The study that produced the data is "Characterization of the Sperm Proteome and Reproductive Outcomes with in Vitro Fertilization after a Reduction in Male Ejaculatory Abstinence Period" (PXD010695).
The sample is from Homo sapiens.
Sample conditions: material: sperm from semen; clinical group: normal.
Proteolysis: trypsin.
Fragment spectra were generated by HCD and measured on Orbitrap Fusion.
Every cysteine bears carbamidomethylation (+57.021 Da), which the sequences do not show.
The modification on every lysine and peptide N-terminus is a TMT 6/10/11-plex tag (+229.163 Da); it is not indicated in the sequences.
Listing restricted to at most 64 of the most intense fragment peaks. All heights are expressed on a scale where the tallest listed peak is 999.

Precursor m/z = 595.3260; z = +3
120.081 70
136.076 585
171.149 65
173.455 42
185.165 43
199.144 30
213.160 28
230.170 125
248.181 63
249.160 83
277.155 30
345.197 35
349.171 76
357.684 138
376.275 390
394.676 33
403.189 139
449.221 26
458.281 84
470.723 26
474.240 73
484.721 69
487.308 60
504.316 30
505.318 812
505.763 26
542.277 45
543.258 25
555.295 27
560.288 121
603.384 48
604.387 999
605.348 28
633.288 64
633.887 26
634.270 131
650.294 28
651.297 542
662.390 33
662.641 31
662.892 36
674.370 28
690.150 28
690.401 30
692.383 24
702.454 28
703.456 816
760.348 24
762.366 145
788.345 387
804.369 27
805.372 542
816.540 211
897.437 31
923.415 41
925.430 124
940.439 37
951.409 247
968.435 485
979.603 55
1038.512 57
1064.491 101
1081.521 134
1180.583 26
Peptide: SIEM(ox)M(ox)DIVVEK
How sure: 0.95
Could also be: none
Modified residues: oxidation on M4 and oxidation on M5
Molecular formula: C71[13C]8H136N14[15N]2O25S2
Monoisotopic mass: 1782.9513 Da
Share of listed intensity explained: 47%
Bond coverage: 5 of 10
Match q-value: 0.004
Source protein: Potassium voltage-gated channel subfamily B member 1 (KCNB1, Q14721)
Order not shown by the fragments: S1-D6
Labelled peaks: 376.275 -> y1+, 505.318 -> y2+, 604.387 -> y3+, 703.456 -> y4+, 816.540 -> y5+, 968.435 -> b6+, 1081.521 -> b7+, 1180.583 -> b8+, 487.308 -> y2-H2O+, 940.439 -> a6+, 171.149 -> int. VV-CO, 185.165 -> int. IV-CO, 199.144 -> int. VV, 213.160 -> int. IV, 230.170 -> cleaved tag